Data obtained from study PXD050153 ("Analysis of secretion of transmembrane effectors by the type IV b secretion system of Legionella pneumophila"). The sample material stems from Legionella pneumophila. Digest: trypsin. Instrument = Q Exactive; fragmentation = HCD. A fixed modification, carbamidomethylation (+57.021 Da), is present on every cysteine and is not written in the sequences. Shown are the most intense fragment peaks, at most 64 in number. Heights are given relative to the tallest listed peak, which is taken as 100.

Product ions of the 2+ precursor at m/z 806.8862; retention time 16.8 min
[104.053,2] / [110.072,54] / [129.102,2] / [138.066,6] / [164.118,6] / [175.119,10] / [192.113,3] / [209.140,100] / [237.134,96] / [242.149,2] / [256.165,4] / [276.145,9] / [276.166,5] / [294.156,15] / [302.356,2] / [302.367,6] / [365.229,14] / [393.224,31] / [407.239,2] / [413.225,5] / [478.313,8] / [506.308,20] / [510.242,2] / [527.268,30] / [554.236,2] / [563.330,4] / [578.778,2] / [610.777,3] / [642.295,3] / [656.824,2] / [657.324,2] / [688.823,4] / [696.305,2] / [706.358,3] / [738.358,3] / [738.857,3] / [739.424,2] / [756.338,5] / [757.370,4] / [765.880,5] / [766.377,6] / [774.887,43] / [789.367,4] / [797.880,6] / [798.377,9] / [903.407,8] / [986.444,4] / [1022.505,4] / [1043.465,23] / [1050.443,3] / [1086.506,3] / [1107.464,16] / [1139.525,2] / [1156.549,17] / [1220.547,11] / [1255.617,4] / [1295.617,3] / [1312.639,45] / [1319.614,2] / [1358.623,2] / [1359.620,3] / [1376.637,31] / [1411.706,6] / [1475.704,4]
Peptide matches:
1. HVGVLGM[+15.9949]FNDNHTR, probability 99%
Modified residues: oxidation on M7 | Elemental formula: C68H105N23O21S | Calculated monoisotopic mass: 1611.7576 Da | Mass error: +0.1 ppm | Intensity explained: 93% | Cleavage: one end was not made by the enzyme | Order not shown by the fragments: none
Fragment matches:
- 175.119: y1
- 276.166: y2
- 413.225: y3
- 527.268: y4
- 642.295: y5
- 756.338: y6
- 903.407: y7
- 1050.443: y8
- 1107.464: y9
- 554.236: y9++
- 1220.547: y10
- 610.777: y10++
- 1319.614: y11
- 1376.637: y12
- 688.823: y12++
- 1475.704: y13
- 738.358: y13++
- 237.134: b2
- 294.156: b3
- 393.224: b4
- 506.308: b5
- 563.330: b6
- 1086.506: b10
- 510.242: y4-NH3
- 986.444: y8-CH4SO
- 1043.465: y9-CH4SO
- 1156.549: y10-CH4SO
- 578.778: y10-CH4SO++
- 1255.617: y11-CH4SO
- 1312.639: y12-CH4SO
- 1358.623: y12-H2O
- 1359.620: y12-NH3
- 656.824: y12-CH4SO++
- 1411.706: y13-CH4SO
- 706.358: y13-CH4SO++
- 276.145: b3-H2O
- 1022.505: b10-CH4SO
- 209.140: a2
- 365.229: a4
- 478.313: a5
- 774.887: prec-CH4SO++
- 797.880: prec-H2O++
- 798.377: prec-NH3++
- 256.165: VGV internal
- 104.053: imm(M)
- 110.072: imm(H)
- 657.324: y12-CH4SO++ isotope
- 738.857: y13++ isotope